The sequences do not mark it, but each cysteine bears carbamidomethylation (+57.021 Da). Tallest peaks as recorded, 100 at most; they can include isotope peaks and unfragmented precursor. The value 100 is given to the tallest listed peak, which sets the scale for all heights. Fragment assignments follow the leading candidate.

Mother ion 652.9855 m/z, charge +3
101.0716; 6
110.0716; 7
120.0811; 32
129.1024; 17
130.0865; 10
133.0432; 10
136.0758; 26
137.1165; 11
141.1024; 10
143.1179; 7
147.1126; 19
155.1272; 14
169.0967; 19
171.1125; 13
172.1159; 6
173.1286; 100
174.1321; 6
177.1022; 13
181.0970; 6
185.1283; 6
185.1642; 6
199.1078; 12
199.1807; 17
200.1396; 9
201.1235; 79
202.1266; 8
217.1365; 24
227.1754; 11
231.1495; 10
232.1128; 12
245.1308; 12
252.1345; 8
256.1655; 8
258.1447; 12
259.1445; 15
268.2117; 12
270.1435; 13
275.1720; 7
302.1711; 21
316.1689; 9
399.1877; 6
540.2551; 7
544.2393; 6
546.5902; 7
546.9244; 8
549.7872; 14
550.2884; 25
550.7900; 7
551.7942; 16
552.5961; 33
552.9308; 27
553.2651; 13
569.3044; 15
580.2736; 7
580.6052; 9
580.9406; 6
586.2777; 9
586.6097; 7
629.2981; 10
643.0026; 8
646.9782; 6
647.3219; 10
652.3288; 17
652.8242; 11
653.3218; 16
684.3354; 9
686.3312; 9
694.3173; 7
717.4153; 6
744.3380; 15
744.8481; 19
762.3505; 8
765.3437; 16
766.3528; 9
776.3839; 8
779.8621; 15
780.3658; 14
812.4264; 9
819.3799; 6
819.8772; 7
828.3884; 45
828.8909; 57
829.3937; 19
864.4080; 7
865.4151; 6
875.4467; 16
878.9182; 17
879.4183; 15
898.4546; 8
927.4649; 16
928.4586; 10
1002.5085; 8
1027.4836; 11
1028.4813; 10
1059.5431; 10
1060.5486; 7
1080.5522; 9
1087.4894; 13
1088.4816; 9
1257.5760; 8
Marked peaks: [(147.1126, "y1"), (275.1720, "y2"), (569.3044, "y4"), (684.3354, "y5"), (812.4264, "y6"), (927.4649, "y7"), (1087.4894, "y8"), (544.2393, "y8²⁺"), (1257.5760, "y10"), (629.2981, "y10²⁺"), (744.3380, "y12²⁺"), (779.8621, "y13²⁺"), (828.3884, "y14²⁺"), (552.5961, "y14³⁺"), (878.9182, "y15²⁺"), (586.2777, "y15³⁺"), (201.1235, "b2"), (302.1711, "b3"), (129.1024, "y1-H2O"), (130.0865, "y1-NH3"), (258.1447, "y2-NH3"), (819.3799, "y14-H2O²⁺"), (819.8772, "y14-NH3²⁺"), (173.1286, "a2"), (646.9782, "p-H2O³⁺"), (252.1345, "internal TPA-H2O"), (270.1435, "internal TPA"), (399.1877, "internal PATE"), (101.0716, "immonium Q"), (120.0811, "immonium F"), (133.0432, "immonium C(cam)"), (174.1321, "a2 iso1"), (202.1266, "b2 iso1"), (552.9308, "y14³⁺ iso1"), (553.2651, "y14³⁺ iso2"), (586.6097, "y15³⁺ iso1"), (780.3658, "y13²⁺ iso1"), (828.8909, "y14²⁺ iso1"), (829.3937, "y14²⁺ iso2"), (879.4183, "y15²⁺ iso1")]
Putative IDs:
1. SLTPATEGLCN(deam)KDFFQK, 99%
Modified residues: deamidation on N11
Theoretical neutral mass: 1955.9299 Da
Share of listed intensity explained: 53%
Precursor neutral mass: 1955.935 Da

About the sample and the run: The analysed material came from Homo sapiens. Conditions of this sample: material: formalin-fixed paraffin-embedded tumor tissue; clinical group: diffuse large B-cell lymphoma; mixed: patient tumor and super-SILAC cell line standard; extract: tryptic peptides, strong anion exchange fractionation. Note that fragmentation was by HCD.